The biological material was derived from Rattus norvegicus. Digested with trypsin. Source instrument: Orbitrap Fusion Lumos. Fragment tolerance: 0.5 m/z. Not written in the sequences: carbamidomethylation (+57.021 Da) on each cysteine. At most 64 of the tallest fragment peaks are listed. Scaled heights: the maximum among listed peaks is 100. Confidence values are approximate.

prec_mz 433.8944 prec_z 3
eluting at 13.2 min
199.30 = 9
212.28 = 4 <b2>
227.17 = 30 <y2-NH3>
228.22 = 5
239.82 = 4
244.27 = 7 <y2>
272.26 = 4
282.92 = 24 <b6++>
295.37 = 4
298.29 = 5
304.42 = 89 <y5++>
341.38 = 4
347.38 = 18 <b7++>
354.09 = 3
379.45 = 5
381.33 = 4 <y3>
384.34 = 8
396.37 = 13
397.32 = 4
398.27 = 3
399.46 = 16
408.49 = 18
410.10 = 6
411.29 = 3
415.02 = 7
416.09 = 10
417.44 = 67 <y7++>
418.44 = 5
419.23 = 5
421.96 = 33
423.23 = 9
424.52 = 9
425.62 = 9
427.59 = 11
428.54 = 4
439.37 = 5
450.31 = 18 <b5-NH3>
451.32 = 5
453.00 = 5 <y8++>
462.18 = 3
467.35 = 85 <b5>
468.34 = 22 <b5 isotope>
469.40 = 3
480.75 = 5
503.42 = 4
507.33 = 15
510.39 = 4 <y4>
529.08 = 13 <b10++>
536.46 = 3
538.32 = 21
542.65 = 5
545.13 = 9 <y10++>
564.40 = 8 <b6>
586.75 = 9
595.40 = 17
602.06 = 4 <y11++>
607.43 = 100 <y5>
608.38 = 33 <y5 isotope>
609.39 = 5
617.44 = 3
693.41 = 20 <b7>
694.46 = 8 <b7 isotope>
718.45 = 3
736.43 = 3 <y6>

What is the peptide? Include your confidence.
PNALAPEPEHPK (secure)

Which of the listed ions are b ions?
b2, b5, b6, b7 and b10.